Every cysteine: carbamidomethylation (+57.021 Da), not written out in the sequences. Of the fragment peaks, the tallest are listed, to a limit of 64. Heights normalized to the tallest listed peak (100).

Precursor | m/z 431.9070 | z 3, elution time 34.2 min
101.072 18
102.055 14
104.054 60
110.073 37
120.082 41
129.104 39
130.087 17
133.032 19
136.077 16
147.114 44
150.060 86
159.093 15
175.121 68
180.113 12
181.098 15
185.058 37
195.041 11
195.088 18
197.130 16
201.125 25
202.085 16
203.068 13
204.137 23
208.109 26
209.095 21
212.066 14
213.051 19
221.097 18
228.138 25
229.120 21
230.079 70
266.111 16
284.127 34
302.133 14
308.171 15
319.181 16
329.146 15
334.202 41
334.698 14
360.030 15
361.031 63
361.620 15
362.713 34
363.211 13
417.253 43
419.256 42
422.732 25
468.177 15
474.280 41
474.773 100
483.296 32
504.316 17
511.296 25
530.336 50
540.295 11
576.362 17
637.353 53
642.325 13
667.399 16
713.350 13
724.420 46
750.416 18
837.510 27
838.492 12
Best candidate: DNVQLGHILER
Conf.: 99%
Molecular formula: C55H92N18O18; Precursor error: +11.9 ppm; From protein: ATP-binding cassette sub-family D member 3 (ABCD3, P28288); Protein positions: 547-557; Organism: Homo sapiens; Observed mass: 1292.699 Da; Order not shown by the fragments: D1-N2, L9-E10
Annotation: 175.121 y1; 417.253 y3; 530.336 y4; 667.399 y5; 334.202 y5++; 724.420 y6; 362.713 y6++; 837.510 y7; 419.256 y7++; 230.079 b2; 329.146 b3; 474.280 y8-H2O++; 474.773 y8-NH3++; 212.066 b2-H2O; 213.051 b2-NH3; 202.085 a2; 101.072 imm(Q); 102.055 imm(E); 110.073 imm(H)

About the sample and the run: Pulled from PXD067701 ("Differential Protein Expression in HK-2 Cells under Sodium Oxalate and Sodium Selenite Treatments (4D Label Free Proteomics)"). The sample was prepared from Homo sapiens. Recorded for this sample: strain: HK-2; material: cells. Proteins were proteolysed with trypsin. Run on Q Exactive, fragmented with HCD.